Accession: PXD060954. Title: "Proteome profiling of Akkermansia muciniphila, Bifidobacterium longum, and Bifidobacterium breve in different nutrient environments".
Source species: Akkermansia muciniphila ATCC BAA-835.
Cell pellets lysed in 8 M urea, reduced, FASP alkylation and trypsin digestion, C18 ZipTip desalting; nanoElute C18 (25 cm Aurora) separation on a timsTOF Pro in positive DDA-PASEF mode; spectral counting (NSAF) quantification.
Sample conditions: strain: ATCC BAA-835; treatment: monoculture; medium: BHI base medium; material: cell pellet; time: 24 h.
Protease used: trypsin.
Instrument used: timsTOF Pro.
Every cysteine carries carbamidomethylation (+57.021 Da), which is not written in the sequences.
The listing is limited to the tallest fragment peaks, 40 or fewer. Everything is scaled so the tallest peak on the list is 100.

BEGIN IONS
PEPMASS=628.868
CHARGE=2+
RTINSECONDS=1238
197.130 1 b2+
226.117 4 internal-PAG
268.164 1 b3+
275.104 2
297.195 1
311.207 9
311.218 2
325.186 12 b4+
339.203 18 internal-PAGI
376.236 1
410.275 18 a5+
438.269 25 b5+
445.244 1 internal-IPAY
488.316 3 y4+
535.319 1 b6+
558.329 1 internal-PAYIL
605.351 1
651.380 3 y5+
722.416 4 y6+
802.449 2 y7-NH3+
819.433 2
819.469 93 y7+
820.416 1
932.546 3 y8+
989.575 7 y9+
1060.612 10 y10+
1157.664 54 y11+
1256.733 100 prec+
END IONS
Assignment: VPAGIPAYILSR 0.99
Mods: none; Elemental formula: C59H97N15O15; Monoisotopic mass: 1255.7289 Da; Matched intensity: 95%; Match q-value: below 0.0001; Stretches of unproven order: I9-R12